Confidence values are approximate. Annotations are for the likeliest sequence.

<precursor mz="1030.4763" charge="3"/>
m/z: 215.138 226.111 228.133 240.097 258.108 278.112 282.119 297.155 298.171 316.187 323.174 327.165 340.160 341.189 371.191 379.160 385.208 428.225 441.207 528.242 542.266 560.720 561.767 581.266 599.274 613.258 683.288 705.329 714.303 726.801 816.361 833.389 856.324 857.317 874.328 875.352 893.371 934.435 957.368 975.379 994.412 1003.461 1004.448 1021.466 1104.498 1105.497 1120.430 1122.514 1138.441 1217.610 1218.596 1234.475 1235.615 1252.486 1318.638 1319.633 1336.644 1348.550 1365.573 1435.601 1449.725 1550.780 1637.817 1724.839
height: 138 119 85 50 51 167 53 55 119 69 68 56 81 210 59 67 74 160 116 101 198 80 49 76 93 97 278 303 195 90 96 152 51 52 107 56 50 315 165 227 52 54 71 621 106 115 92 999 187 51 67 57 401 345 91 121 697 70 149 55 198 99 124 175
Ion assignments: 215.138: internal TL | 228.133: internal NL | 278.112: internal YN | 282.119: internal SH(+57.02) | 316.187: internal TLT | 327.165: b3 | 340.160: internal PQN | 341.189: y2 | 379.160: internal TYN | 428.225: y3 | 441.207: b4 | 528.242: b5 | 542.266: y4 | 561.767: y9++ | 581.266: b6-H2O | 599.274: b6 | 613.258: internal PQNSAD | 705.329: y5 | 714.303: b7 | 816.361: y6-NH3 | 833.389: y6 | 856.324: b8-H2O | 874.328: b8 | 934.435: y7 | 957.368: b9-H2O | 975.379: b9 | 1003.461: y8-H2O | 1004.448: y8-NH3 | 1021.466: y8 | 1104.498: y9-H2O | 1105.497: y9-NH3 | 1120.430: b10-H2O | 1122.514: y9 | 1138.441: b10 | 1234.475: b11-H2O | 1252.486: b11 | 1318.638: y11-H2O | 1319.633: y11-NH3 | 1336.644: y11 | 1348.550: b12-NH3 | 1365.573: b12 | 1449.725: y12 | 1550.780: y13 | 1637.817: y14 | 1724.839: y15
Peptide: TPQNSADC(+57.02)TYNLSSTLTLTSTQYNSH(+57.02)K
ID confidence: 0.65
Could also be: PTQNSADC(+57.02)TYNLSSTLTLTSTQYNSH(+57.02)K (confidence 0.10)
The order of two neighbouring residues is in doubt.
Observed mass: 3088.407 Da

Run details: The biological material was derived from Mus musculus. Sample conditions: extract: anti-Kv1.2 immunoprecipitate (CHAPS-solubilised). Digestion protease: trypsin. Spectrometer: Q Exactive.